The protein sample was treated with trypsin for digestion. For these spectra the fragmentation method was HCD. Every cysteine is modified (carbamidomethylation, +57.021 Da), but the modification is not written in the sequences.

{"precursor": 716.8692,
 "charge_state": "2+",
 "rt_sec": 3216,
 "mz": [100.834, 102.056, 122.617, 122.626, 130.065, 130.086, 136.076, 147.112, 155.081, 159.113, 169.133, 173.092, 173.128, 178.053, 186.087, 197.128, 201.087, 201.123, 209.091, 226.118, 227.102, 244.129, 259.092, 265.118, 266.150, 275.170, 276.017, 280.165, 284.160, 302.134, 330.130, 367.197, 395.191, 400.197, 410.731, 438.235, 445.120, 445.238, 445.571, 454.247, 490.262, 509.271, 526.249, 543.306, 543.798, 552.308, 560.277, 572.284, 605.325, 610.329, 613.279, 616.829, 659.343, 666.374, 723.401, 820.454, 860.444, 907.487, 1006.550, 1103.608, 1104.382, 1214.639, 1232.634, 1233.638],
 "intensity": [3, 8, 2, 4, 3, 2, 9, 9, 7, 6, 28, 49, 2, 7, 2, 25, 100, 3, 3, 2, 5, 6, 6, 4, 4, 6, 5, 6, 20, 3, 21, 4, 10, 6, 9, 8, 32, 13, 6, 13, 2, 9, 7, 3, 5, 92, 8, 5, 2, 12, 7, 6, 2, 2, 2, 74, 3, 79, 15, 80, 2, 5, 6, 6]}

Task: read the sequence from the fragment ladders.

Precursor at m/z 716.8692 and 2+, hence neutral mass 1431.724 Da.

y series (read from the C-terminus; start 19.018, water plus a proton):
y1 147.112: +128.094 = K
y2 275.170: +128.058 = Q
y3 438.235: +163.065 = Y
y4 509.271: +71.036 = A
y6 723.401: +214.130 = a gap consistent with L/I + T
y7 820.454: +97.053 = P
y8 907.487: +87.033 = S
y9 1006.550: +99.063 = V
y10 1103.608: +97.058 = P
What is left from the last y ion to MH+: 329.12 = a stretch that the mass alone does not identify

With a proton (1.007) as the starting point, the b ladder from the N-terminus reads:
b2 201.087: +200.080 = a gap consistent with A + E
b3 330.130: +129.043 = E
b5 526.249: +196.119 = a gap consistent with P + V
b6 613.279: +87.030 = S

Partial sequence: [200.080 Da]EPVSP[214.130 Da]AYQK.

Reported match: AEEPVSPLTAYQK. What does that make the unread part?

200.080 Da is AE, whose residues add up to 200.080.
214.130 Da is LT, whose residues add up to 214.132.
Whole peptide: calculated 1431.725 Da, measured 1431.724.

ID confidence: 0.99
Annotated peaks:
102.056: immonium E
130.086: y1-NH3
136.076: immonium Y
147.112: y1
169.133: PV-CO internal
173.092: a2
197.128: PV internal
201.087: b2
209.091: EP-H2O internal
227.102: EP internal
259.092: EE internal
266.150: PVS-H2O internal
275.170: y2
284.160: PVS internal
302.134: a3
330.130: b3
410.731: y7 2+
438.235: y3
445.238: y8-H2O 2+
454.247: y8 2+
509.271: y4
526.249: b5
543.306: y10-H2O 2+
543.798: y10-NH3 2+
552.308: y10 2+
613.279: b6
616.829: y11 2+
723.401: y6
820.454: y7
907.487: y8
1006.550: y9
1103.608: y10
1214.639: y11-H2O